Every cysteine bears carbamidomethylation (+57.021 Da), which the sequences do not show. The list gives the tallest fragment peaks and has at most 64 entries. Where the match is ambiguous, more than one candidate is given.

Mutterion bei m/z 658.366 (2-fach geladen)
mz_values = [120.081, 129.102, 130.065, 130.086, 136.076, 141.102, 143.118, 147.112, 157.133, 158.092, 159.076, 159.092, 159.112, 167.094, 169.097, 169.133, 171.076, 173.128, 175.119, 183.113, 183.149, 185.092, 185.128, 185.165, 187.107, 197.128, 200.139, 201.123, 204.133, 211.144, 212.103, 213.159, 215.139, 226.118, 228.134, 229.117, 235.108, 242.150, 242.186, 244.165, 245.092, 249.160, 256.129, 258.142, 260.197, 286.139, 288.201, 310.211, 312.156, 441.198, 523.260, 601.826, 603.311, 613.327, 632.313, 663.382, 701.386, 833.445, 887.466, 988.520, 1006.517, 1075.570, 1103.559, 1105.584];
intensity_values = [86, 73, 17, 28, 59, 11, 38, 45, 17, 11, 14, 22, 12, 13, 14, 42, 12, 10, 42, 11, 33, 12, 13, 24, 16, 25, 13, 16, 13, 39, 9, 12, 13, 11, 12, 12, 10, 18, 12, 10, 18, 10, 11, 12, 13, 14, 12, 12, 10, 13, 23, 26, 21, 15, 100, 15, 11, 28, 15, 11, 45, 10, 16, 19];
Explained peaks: y1 (147.11) | y2 (260.20) | y5 (663.38) | y8 (1006.52) | y9 (1105.58) | y10^2+ (601.83) | b2 (211.14) | b3 (310.21) | y1-18 (129.10) | y1-17 (130.09) | y2-18 (242.19) | a2 (183.15) | PVD internal (312.16) | PVDE internal (441.20) | immonium F (120.08)
Peptide call: IPVDEVFQQLK
Confidence: 99%
Mods: none | Calculated monoisotopic mass: 1314.7184 Da | Backbone bonds with an ion: 6 of 10 | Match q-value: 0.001 | Observed mass: 1314.717 Da

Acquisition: This one is from Arabidopsis thaliana. Recorded for this sample: material: anthers; time: flower stage 12-15; extract: immunoprecipitate. Protein cleavage by trypsin. How were the spectra acquired? On LTQ, using HCD.